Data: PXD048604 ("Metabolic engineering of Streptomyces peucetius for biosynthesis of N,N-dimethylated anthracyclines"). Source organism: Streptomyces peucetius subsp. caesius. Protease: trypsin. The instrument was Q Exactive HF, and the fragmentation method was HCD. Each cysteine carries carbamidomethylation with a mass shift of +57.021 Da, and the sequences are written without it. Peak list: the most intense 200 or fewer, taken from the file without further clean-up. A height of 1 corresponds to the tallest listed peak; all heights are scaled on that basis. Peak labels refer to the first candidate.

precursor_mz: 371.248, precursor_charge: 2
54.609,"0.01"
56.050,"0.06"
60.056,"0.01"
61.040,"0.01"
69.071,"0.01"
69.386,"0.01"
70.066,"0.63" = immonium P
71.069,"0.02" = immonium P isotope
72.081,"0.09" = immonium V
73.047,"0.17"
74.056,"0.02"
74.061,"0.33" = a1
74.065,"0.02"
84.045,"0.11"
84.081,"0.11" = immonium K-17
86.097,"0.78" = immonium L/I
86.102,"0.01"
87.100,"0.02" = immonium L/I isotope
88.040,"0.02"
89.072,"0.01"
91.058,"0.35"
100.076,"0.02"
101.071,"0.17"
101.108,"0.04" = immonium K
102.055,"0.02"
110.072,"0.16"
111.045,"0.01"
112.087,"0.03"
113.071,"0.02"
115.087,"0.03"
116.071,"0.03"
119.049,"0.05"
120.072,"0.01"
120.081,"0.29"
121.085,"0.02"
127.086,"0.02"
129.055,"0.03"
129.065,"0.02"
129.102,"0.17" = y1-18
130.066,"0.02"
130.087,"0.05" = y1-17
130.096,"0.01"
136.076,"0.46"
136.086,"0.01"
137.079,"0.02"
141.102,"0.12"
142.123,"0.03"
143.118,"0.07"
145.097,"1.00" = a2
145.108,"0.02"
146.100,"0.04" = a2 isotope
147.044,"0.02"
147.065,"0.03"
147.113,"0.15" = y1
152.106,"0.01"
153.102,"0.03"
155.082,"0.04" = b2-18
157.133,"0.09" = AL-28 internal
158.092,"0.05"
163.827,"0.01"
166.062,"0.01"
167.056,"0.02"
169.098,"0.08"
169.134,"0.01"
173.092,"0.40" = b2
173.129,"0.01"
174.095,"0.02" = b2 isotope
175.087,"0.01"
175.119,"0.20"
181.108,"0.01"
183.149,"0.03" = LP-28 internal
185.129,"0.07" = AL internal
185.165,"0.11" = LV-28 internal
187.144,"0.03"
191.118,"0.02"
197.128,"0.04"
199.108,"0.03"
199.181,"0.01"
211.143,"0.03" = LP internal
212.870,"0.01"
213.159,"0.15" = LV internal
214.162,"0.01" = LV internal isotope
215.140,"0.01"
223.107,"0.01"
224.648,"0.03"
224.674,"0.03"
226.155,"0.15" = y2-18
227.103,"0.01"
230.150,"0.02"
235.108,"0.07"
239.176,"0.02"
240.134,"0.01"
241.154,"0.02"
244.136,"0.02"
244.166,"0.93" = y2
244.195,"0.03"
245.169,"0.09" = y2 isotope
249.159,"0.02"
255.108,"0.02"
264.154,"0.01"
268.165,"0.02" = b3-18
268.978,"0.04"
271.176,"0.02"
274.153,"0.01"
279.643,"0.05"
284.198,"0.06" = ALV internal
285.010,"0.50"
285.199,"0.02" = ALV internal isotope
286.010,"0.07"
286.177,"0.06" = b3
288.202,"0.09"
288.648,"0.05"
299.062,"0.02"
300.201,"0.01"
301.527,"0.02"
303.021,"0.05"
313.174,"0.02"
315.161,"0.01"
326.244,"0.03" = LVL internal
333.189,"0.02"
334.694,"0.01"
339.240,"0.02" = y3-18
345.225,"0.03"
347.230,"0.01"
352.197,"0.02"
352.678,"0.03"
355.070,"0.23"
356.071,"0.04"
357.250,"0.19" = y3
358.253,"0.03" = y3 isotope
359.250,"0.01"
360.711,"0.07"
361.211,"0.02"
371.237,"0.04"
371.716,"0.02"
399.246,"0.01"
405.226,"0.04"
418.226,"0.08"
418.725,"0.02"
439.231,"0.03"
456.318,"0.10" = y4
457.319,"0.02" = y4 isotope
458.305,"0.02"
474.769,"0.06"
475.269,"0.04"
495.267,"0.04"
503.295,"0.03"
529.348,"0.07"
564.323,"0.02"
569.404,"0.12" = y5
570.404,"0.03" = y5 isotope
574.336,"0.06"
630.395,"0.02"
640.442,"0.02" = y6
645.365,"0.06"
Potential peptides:
- TALVLPK: 99%
Modified residues: none
Chemical formula: C35H64N8O9
Calculated mass: 740.4796 Da
Intensity explained: 53%
Bond coverage: 6 of 6
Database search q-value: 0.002
Neutral mass: 740.481 Da
Stretches of unproven order: none